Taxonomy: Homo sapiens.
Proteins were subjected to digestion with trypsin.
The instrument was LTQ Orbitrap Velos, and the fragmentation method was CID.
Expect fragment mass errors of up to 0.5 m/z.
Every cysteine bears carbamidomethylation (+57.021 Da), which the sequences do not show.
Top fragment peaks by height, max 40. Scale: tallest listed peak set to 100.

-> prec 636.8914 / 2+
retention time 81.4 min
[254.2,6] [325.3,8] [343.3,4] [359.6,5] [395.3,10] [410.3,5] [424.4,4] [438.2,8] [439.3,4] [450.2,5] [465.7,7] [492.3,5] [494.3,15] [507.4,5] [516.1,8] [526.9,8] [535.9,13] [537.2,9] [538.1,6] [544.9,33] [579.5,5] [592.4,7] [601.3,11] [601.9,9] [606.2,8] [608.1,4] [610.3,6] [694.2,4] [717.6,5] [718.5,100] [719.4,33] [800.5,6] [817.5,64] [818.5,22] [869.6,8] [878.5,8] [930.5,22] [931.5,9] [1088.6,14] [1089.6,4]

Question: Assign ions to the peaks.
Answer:
395.3	y3 +TLR(+6)
494.3	y4 +V
718.5	y6 +SH
817.5	y7 +V
930.5	y8 +L
465.7	y8^2+
1088.6	y10 +GT
544.9	y10^2+
601.3	y11^2+ +L
343.3	b4
878.5	b9
800.5	y7-17
507.4	y9-18^2+
535.9	y10-18^2+
592.4	y11-18^2+
325.3	b4-18
438.2	b5-18
719.4	y6 iso1
818.5	y7 iso1
931.5	y8 iso1
1089.6	y10 iso1

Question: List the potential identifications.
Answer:
1) ALGTLVSHVTLR(+6)	99%